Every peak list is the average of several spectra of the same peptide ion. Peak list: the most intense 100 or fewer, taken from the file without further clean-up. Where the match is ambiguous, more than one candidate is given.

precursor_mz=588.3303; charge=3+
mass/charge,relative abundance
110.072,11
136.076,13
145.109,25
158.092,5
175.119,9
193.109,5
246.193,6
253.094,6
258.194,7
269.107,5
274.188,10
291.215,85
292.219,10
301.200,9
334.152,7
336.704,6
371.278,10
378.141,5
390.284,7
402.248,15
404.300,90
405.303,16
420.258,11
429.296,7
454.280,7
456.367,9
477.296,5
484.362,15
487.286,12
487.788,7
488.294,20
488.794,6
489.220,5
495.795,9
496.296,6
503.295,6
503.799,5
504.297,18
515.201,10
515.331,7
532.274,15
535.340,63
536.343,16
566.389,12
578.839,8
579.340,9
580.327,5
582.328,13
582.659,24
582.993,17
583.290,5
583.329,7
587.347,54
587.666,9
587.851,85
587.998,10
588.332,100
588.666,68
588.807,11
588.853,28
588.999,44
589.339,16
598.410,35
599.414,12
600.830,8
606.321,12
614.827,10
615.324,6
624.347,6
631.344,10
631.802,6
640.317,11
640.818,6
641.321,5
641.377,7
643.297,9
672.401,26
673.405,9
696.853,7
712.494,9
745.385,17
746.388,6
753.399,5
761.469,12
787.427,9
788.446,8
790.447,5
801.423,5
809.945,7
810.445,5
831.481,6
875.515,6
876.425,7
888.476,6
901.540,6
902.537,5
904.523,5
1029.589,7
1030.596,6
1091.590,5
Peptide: (+144.10)-LLINYNTDHMLK(+144.10), 99%
Modified residues: an iTRAQ 4-plex tag on the N-terminus and an iTRAQ 4-plex tag on K12
Formula: C74[13C]6H131N19[15N]2O21S
Order taken from the database: none
Interpreted peaks:
ion	m/z
y1	291.215
y2	404.300
y3	535.340
y4	672.401
y4^2+	336.704
y5	787.427
y6	888.476
y8^2+	583.290
y9^2+	640.317
y10^2+	696.853
y11^2+	753.399
b1	258.194
b2	371.278
b3	484.362
b4	598.410
b5	761.469
b6	875.515
b8	1091.590
b9^2+	614.827
y1-NH3	274.188
y9-NH3^2+	631.802
a3	456.367
precursor-H2O^3+	582.328
precursor-NH3^3+	582.659
precursor^3+	588.332
internal-DH	253.094
internal-HM	269.107
immonium H	110.072
immonium Y	136.076
whole tag	145.109
y1 isotope	292.219
y2 isotope	405.303
y3 isotope	536.343
precursor-NH3^3+ isotope	582.993
precursor-NH3^3+ 2nd isotope	583.329
precursor^3+ isotope	588.666
precursor^3+ 2nd isotope	588.999
precursor^3+ 3rd isotope	589.339
b4 isotope	599.414
b9^2+ isotope	615.324
y9^2+ isotope	640.818
y9^2+ 2nd isotope	641.321
y4 isotope	673.405

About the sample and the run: Species of origin: Plasmodium falciparum. Precursor fragmentation: HCD.